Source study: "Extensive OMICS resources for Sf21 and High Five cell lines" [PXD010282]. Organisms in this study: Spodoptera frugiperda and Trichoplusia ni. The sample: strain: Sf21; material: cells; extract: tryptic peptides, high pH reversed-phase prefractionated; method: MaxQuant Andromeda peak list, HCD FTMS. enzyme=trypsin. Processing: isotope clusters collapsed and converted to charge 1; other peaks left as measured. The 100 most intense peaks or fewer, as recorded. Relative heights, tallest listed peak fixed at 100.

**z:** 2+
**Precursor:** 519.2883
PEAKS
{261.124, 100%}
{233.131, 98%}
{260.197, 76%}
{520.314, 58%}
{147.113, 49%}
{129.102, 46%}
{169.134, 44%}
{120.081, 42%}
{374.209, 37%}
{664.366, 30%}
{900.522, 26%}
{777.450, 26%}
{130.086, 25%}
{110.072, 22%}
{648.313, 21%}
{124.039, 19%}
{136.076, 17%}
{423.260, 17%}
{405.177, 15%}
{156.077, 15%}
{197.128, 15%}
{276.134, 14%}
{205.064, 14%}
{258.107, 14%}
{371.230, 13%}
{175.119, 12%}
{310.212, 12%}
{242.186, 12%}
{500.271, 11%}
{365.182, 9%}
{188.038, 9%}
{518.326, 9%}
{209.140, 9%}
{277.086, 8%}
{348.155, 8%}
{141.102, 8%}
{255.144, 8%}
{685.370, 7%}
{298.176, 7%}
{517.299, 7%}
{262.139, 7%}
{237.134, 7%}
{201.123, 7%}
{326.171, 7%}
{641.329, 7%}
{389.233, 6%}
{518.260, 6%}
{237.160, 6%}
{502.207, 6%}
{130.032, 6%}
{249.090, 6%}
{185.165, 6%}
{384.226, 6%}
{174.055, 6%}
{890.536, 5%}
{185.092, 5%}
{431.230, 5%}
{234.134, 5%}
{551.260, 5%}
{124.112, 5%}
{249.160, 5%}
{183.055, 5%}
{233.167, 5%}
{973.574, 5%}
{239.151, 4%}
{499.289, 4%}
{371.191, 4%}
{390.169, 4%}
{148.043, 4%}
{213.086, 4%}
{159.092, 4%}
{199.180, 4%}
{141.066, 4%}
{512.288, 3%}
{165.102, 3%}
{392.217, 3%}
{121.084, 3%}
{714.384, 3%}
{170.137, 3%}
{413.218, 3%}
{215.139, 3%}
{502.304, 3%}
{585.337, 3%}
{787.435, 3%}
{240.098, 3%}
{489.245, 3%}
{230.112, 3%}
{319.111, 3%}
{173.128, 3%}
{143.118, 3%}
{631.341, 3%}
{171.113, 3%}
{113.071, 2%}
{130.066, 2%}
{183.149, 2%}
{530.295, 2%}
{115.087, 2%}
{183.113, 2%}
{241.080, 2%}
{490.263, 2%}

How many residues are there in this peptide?
The peptide is 8 residues long.

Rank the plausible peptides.
M[Oxidation]LLFQELK, firm

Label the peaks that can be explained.
immonium F 120.081, immonium F M+1 121.084, y1-H2O+ 129.102, y1-NH3+ 130.086, y1+ 147.113, b2-CH4SO+ 197.128, internal-QE-CO 230.112, a2+ 233.131, a2+ M+1 234.134, internal-QE-H2O 240.098, y2-H2O+ 242.186, internal-QE 258.107, y2+ 260.197, b2+ 261.124, internal-FQ 276.134, b3-CH4SO+ 310.212, internal-QEL 371.191, y3-H2O+ 371.230, b3+ 374.209, internal-FQE 405.177, y4-H2O+ 499.289, y4-NH3+ 500.271, internal-LLFQ 502.304, y4+ 517.299, internal-LFQE 518.260, b5-CH4SO+ 585.337, y5+ 664.366, b6-CH4SO+ 714.384, y6+ 777.450, y7+ 890.536

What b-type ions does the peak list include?
b2 and b3.

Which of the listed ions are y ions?
y1, y2, y4, y5, y6 and y7.